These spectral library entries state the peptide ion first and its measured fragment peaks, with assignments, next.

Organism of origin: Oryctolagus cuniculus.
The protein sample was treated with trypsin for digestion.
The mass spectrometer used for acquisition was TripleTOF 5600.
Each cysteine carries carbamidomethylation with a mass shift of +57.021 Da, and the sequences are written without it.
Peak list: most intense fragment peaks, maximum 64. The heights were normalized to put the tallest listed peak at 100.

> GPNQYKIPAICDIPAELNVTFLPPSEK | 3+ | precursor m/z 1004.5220
129.105: 3
141.102: 7 (int(PA-CO))
169.096: 10 (int(PA))
199.107: 3
212.102: 4 (int(PN))
227.101: 4
258.141: 4 (y2-H2O)
269.126: 4 (b3)
276.065: 11 (int(CD))
282.144: 3 (int(PPS))
282.181: 6 (int(IPA))
286.147: 6
297.156: 4
298.140: 25 (int(PAE))
326.168: 6
340.163: 5 (int(PNQ))
363.186: 5 (y3)
380.163: 3 (b4-NH3)
383.208: 7
389.144: 8
397.186: 10 (b4)
411.190: 6 (int(PPSE))
411.228: 11 (int(IPAE))
429.198: 17
442.217: 10 (int(PAIC))
444.225: 3
456.212: 4
460.239: 20 (y4)
466.232: 4
508.237: 8
512.292: 3
515.228: 4
525.266: 12 (int(PAELN))
526.207: 5
532.262: 4
539.282: 9 (y5-H2O)
543.225: 7 (b5-NH3)
557.231: 16
557.294: 100 (y5)
560.250: 7 (b5)
614.305: 3
624.335: 8 (int(PAELNV))
642.337: 3
670.326: 8 (b6-H2O)
670.393: 6
671.313: 7 (b6-NH3)
688.347: 5 (b6)
707.384: 3
726.386: 3
783.412: 10 (b7-H2O)
801.422: 18 (b7)
802.447: 5
817.446: 4 (y7)
856.421: 4
918.497: 11 (y8)
961.489: 3
969.521: 9 (b9)
985.524: 5 (y26^3+)
1050.551: 5
1082.562: 5
1082.618: 4 (b10)
1131.610: 5 (y10)
1357.662: 7 (b12)
1470.736: 9 (b13)
Estimated confidence: 0.99

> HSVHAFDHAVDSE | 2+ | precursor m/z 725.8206
110.072: 100 (immonium H)
197.104: 9 (a2)
207.087: 12 (b2-H2O)
209.102: 21 (int(HA))
225.098: 82 (b2)
235.089: 14 (y2)
237.133: 10 (int(VH))
253.089: 11
276.145: 22
288.147: 23
306.154: 15 (b3-H2O)
307.108: 8
308.170: 13 (int(VHA))
324.128: 13 (int(DHA))
324.168: 37 (b3)
332.105: 10 (y3-H2O)
338.158: 11
352.155: 18
356.169: 9 (int(HAF))
373.188: 8
395.198: 14
397.680: 17 (b7^2+)
398.189: 7
400.162: 13 (int(FDH))
405.183: 11
415.218: 8
423.195: 19 (int(DHAV))
433.232: 12
443.210: 37 (b4-H2O)
452.215: 51
461.212: 13
466.214: 53 (b8^2+)
471.195: 58 (int(HAFD))
492.723: 9 (b9-H2O^2+)
501.728: 30 (b9^2+)
504.265: 10 (a5)
514.250: 15 (b5-H2O)
532.258: 15 (b5)
542.232: 20
551.255: 11 (b10^2+)
570.245: 19
580.264: 14
586.321: 8
608.258: 14
608.775: 13 (b11^2+)
651.322: 22
657.289: 36 (y6)
661.313: 16 (b6-H2O)
679.306: 22
707.333: 14
756.315: 9
766.352: 8
776.354: 37 (b7-H2O)
778.368: 7
794.358: 98 (b7)
795.376: 11
893.387: 15
913.423: 9 (b8-H2O)
931.389: 7
990.404: 8 (y9)
1002.453: 9 (b9)
1079.477: 9
1127.481: 15 (y10)
1313.570: 9 (y12)
Estimated confidence: 0.99

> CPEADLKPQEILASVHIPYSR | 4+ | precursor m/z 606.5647
110.071: 26 (immonium H)
115.087: 3
129.103: 10
133.043: 7 (a1)
175.119: 4 (y1)
198.123: 4 (int(PQ-CO))
199.108: 5
213.069: 8
223.156: 7 (int(HI-CO))
226.119: 12 (int(PQ))
227.108: 6
230.105: 3
233.128: 15
241.064: 6
245.126: 5 (y2-NH3)
251.150: 5 (int(HI))
258.099: 6
262.147: 4 (y2)
298.103: 4
298.143: 3
316.119: 3
324.167: 5 (int(SVH))
342.111: 2
348.163: 3
355.162: 23 (int(PQE))
365.184: 3
370.105: 3
386.709: 2 (y6^2+)
387.134: 11 (b3)
395.199: 2
408.194: 4 (y3-NH3)
413.166: 9 (int(PEAD))
425.214: 3 (y3)
441.146: 2
458.167: 3 (b4)
468.248: 11
480.296: 3
504.259: 3 (y4-H2O)
505.245: 12 (y4-NH3)
508.290: 5
520.232: 2
521.247: 5
522.266: 100 (y4)
526.251: 4 (int(PEADL))
555.186: 5 (b5-H2O)
556.172: 3
573.191: 5 (b5)
581.325: 5 (int(PQEIL))
596.346: 3
621.370: 3
635.353: 20 (y5)
654.346: 2 (int(PEADLK))
686.276: 3 (b6)
711.371: 2
749.414: 2
772.409: 15 (y6)
871.472: 4 (y7)
958.497: 8 (y8)
975.530: 3
1029.545: 9 (y9)
1142.635: 9 (y10)
1253.629: 3
1384.770: 5 (y12)
1609.878: 2 (y14)
Estimated confidence: 0.99

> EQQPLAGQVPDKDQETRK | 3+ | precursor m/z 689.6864
101.071: 11 (immonium Q)
102.057: 6 (a1)
129.066: 23 (int(AG))
147.077: 7
183.151: 16
186.090: 7
195.077: 5
211.145: 14 (int(PL))
212.105: 9
213.096: 5
223.073: 5
240.100: 40 (b2-H2O)
241.092: 7
257.126: 20 (int(QQ))
258.108: 19 (b2)
258.156: 35 (int(TR))
282.179: 8 (int(PLA))
294.181: 9
303.214: 8 (y2)
322.174: 6 (y5-H2O^2+)
341.184: 5
351.128: 14
356.190: 5 (int(AGQV))
356.239: 5
365.221: 5
368.152: 16 (b3-H2O)
369.227: 8
386.167: 5 (b3)
386.251: 100 (y3-H2O)
393.211: 8
403.150: 5
420.184: 5
422.245: 5
450.241: 8
456.211: 8 (int(PDKD))
467.264: 13
533.261: 7
538.328: 8
566.325: 11 (int(PLAGQV))
577.308: 5
578.297: 5 (b5-H2O)
584.265: 5 (int(PDKDQ))
608.311: 6 (y10^2+)
643.351: 12 (y5-H2O)
661.360: 22 (y5)
731.316: 14
758.376: 5 (y6-H2O)
776.378: 7 (y6)
832.443: 10 (y15-H2O^2+)
832.925: 7 (y15-NH3^2+)
886.471: 7 (y7-H2O)
904.478: 17 (y7)
970.451: 9
988.468: 8
1081.523: 8
1098.540: 33
1098.546: 6 (y9-H2O)
1116.563: 61 (y9)
1117.582: 10
1215.619: 10 (y10)
1296.647: 12
1400.667: 5
1471.757: 5 (y13)
1681.881: 14 (y15)
Estimated confidence: 0.99